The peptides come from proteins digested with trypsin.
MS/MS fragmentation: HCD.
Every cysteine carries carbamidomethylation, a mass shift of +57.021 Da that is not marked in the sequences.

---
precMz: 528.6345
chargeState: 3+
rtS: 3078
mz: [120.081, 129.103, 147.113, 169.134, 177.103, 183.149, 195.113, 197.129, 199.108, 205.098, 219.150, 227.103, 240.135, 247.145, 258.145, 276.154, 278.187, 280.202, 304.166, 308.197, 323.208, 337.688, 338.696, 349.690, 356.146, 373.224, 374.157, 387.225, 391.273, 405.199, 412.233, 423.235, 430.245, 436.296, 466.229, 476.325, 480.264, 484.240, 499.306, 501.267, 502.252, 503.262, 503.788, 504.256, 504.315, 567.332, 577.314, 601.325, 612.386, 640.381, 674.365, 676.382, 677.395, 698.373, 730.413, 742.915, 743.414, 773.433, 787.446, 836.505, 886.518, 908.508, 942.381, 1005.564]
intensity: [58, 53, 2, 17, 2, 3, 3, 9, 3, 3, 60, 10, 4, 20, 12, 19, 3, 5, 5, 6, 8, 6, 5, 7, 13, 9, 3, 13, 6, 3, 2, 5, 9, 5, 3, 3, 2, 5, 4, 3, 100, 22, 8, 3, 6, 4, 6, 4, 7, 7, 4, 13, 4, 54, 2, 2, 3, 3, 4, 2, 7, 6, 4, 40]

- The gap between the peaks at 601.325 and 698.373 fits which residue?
  Gap: 97.048 | Match: proline (P) | Residue mass: 97.053

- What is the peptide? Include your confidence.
  VFGFKPPIPVPEQ(deam)K (0.99)

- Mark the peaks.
  120.08 is imm(F) | 129.10 is y1-H2O+ | 147.11 is y1+ | 169.13 is int(PV-CO) | 177.10 is int(FG-CO) | 195.11 is int(PP) | 197.13 is int(PV) | 199.11 is int(PE-CO) | 205.10 is int(FG) | 219.15 is a2+ | 227.10 is int(PE) | 247.15 is b2+ | 258.15 is y2-H2O+ | 276.15 is y2+ | 304.17 is b3+ | 308.20 is int(PPI) | 323.21 is int(KPP) | 338.70 is b6++ | 349.69 is y6++ | 356.15 is int(PEQ(deam)) | 373.22 is int(FKP) | 387.23 is b7++ | 405.20 is y3+ | 430.25 is int(GFKP) | 436.30 is int(KPPI) | 480.26 is int(FGFK) | 484.24 is y4-H2O+ | 502.25 is y4+ | 504.32 is int(PPIPV) | 567.33 is y10++ | 601.33 is y5+ | 676.38 is b6+ | 698.37 is y6+ | 742.92 is y13++ | 743.41 is y13++ isotope | 773.43 is b7+ | 886.52 is b8+ | 908.51 is y8+ | 1005.56 is y9+

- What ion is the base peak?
  The signal at m/z 502.252 is annotated y4+: the last 4 residues (PEQK), charge 1+.

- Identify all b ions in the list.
  b2, b3, b6, b7 and b8.